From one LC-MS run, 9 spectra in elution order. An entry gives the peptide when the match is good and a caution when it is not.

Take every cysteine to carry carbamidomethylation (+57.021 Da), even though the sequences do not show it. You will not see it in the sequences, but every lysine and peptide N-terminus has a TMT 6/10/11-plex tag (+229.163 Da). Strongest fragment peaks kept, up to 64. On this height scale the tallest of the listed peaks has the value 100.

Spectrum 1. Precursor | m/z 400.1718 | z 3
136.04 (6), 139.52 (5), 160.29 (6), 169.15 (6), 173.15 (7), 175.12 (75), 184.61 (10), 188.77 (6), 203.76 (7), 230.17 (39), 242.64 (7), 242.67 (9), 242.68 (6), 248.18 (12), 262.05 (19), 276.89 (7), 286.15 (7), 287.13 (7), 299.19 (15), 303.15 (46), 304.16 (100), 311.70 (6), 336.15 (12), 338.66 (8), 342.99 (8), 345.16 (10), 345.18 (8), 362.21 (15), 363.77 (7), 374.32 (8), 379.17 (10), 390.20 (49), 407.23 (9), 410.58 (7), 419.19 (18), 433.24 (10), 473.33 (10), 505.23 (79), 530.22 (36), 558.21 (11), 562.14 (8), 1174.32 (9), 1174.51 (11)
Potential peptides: no reliable match
Observed mass: 1197.494 Da

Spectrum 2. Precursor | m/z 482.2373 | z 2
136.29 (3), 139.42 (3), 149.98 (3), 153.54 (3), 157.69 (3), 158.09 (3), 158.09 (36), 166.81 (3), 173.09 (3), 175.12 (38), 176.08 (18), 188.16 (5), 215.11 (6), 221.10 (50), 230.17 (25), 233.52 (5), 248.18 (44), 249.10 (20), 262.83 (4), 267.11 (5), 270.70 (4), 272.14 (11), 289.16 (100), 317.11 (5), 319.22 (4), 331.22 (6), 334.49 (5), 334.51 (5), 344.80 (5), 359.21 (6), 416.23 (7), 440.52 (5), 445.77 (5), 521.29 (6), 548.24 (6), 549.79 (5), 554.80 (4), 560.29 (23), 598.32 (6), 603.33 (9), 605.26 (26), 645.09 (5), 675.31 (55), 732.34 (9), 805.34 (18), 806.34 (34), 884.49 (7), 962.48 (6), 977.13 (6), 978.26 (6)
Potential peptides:
#1 EGSGDGGR 85%
Mods: only the fixed ones | Matched intensity: 53% | Observed mass: 962.460 Da
Assigned peaks: 175.12 [y1] | 289.16 [y3] | 548.24 [y6] | 605.26 [y7] | 359.21 [b1] | 416.23 [b2] | 560.29 [b4] | 675.31 [b5] | 732.34 [b6] | 158.09 [y1-NH3] | 215.11 [y2-NH3] | 272.14 [y3-NH3] | 331.22 [a1] | 317.11 [internal GSGD] | 230.17 [cleaved tag]

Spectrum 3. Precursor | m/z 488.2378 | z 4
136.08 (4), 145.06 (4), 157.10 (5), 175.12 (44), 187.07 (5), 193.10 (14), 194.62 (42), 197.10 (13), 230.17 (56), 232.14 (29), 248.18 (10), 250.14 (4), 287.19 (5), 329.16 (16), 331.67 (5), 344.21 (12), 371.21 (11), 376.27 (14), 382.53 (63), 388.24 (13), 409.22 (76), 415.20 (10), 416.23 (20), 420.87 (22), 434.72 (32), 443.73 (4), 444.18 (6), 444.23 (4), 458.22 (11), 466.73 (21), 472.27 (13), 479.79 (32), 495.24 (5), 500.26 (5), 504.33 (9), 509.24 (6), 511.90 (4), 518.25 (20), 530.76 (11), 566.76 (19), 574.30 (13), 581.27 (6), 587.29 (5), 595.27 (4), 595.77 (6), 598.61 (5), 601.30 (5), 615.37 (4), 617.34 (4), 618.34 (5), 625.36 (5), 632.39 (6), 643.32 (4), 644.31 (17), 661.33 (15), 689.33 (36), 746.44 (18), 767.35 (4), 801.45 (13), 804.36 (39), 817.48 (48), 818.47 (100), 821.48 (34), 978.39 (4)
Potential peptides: no reliable match
Observed mass: 1948.922 Da

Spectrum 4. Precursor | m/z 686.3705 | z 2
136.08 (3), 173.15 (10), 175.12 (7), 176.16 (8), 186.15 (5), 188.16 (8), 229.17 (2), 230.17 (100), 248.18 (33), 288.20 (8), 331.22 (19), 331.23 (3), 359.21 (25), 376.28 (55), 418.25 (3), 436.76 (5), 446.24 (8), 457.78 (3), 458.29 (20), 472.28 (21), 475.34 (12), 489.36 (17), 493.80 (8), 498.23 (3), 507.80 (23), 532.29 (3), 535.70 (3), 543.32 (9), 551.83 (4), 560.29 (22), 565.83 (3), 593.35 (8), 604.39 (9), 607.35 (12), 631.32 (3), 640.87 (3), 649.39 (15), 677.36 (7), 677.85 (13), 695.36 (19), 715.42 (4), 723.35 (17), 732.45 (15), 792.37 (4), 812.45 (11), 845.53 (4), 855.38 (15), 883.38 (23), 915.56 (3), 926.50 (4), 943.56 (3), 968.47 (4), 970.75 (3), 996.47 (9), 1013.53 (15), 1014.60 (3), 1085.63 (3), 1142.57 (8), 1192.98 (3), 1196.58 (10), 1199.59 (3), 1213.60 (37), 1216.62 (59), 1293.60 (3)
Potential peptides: no peptide assigned
Observed mass: 1370.726 Da

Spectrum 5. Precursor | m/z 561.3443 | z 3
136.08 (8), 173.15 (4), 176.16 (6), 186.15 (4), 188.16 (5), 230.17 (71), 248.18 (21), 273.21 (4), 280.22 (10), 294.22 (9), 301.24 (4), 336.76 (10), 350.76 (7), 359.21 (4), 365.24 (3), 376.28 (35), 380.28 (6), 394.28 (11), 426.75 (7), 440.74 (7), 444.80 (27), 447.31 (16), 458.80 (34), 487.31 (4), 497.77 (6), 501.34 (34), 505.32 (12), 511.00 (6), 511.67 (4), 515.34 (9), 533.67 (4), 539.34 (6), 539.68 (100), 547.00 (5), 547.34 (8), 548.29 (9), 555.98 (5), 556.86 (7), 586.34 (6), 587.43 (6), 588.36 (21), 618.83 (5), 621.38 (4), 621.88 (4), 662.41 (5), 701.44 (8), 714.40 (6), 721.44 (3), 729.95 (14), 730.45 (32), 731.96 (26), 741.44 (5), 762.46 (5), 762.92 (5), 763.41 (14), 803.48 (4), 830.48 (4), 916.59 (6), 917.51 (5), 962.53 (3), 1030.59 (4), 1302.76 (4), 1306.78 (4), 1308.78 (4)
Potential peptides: no confident match
Observed mass: 1681.011 Da

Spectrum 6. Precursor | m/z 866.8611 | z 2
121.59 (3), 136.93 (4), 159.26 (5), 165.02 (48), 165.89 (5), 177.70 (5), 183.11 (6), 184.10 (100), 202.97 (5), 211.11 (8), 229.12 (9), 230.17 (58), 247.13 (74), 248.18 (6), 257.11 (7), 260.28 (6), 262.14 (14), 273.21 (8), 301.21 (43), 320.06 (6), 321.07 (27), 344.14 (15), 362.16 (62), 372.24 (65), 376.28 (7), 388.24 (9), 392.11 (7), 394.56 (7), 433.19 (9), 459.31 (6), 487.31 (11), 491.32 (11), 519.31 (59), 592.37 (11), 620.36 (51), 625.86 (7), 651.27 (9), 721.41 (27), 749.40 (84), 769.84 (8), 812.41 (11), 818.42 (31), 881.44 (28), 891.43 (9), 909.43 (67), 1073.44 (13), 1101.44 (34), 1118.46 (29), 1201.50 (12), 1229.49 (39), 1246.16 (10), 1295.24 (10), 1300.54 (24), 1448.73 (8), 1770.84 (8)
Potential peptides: no confident match
Observed mass: 1731.708 Da

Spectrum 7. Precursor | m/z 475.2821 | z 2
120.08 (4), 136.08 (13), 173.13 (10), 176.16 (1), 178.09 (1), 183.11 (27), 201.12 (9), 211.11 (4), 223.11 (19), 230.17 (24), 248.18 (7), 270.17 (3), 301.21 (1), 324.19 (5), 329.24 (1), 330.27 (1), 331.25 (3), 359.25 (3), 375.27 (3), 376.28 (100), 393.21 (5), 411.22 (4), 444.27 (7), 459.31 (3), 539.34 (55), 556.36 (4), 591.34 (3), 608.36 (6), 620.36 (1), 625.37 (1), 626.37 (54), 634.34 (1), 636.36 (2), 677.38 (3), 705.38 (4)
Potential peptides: no confident match
Observed mass: 948.550 Da

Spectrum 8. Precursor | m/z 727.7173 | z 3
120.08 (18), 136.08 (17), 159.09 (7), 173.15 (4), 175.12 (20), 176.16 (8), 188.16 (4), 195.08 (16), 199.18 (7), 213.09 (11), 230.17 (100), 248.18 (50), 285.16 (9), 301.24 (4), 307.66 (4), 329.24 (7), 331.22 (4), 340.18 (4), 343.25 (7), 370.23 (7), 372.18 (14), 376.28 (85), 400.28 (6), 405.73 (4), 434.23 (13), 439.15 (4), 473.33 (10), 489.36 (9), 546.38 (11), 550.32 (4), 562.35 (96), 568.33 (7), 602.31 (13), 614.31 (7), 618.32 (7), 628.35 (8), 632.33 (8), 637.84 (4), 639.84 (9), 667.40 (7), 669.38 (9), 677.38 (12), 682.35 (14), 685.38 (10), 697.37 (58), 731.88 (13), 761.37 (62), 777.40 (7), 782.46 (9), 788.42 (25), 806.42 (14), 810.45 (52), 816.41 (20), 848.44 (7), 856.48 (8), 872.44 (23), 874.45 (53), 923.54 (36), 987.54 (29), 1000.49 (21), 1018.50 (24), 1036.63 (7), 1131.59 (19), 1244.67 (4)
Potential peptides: unassigned
Observed mass: 2180.130 Da

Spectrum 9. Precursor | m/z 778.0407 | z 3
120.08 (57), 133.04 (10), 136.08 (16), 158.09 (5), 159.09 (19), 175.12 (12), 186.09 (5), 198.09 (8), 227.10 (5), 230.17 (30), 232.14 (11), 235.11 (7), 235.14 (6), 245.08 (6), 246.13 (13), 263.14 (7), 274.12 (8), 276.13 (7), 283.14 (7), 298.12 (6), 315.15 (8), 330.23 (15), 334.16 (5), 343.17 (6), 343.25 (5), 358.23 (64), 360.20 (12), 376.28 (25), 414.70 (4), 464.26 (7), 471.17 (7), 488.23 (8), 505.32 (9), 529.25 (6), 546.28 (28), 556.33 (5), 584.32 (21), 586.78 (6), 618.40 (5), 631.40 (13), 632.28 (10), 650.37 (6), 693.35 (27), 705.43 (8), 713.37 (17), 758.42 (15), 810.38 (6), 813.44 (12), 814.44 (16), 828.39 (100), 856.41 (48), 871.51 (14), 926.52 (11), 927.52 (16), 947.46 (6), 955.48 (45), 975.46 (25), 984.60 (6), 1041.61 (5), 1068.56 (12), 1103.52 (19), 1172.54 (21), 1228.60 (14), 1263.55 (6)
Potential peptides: no reliable match
Observed mass: 2331.100 Da

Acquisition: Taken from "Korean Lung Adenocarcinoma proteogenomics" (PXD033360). Derived from Homo sapiens. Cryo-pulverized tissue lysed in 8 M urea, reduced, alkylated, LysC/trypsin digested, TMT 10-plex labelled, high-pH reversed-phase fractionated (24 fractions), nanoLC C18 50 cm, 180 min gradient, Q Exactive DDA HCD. Digestion was done with trypsin. Instrument and fragmentation method: Q Exactive, HCD.